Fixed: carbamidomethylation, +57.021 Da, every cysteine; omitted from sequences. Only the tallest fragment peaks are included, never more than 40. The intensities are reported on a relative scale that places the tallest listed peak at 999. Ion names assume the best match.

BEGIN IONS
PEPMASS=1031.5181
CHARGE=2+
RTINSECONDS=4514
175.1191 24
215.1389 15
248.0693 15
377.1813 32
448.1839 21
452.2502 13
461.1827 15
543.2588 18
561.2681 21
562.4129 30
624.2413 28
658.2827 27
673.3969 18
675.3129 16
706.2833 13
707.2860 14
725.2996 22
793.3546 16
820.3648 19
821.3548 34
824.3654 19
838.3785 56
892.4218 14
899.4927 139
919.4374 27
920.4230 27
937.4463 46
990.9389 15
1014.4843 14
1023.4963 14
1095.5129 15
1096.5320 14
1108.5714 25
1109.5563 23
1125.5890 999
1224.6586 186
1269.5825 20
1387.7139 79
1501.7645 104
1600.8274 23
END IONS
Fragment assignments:
- y1, 175.12
- b2, 215.14
- internal SC, 248.07
- internal VNY, 377.18
- internal TSCV, 448.18
- internal SCVN, 461.18
- b5-H2O, 543.26
- b5, 561.27
- b6-NH3, 658.28
- y6, 673.40
- b6, 675.31
- b7-H2O, 820.36
- b7-NH3, 821.35
- b7, 838.38
- y8, 899.49
- b8-H2O, 919.44
- b8-NH3, 920.42
- b8, 937.45
- y10-NH3, 1108.57
- y10, 1125.59
- y11, 1224.66
- y12, 1387.71
- y13, 1501.76
- y14, 1600.83
Peptide candidates: {"LTSCVNYVPEPENSALLR": 0.99}
Species: Homo sapiens | Neutral mass: 2061.022 Da | Residues the ladder does not order: L1-T2, S3-C4, P9-E10, P11-E12, N13-L17

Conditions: Sample organism: Homo sapiens. The sample: strain: NB4; material: cells; medium: RPMI-1640; method: label-free nanoLC-MS/MS, Q Exactive, Top10 HCD. The method of fragmentation was HCD.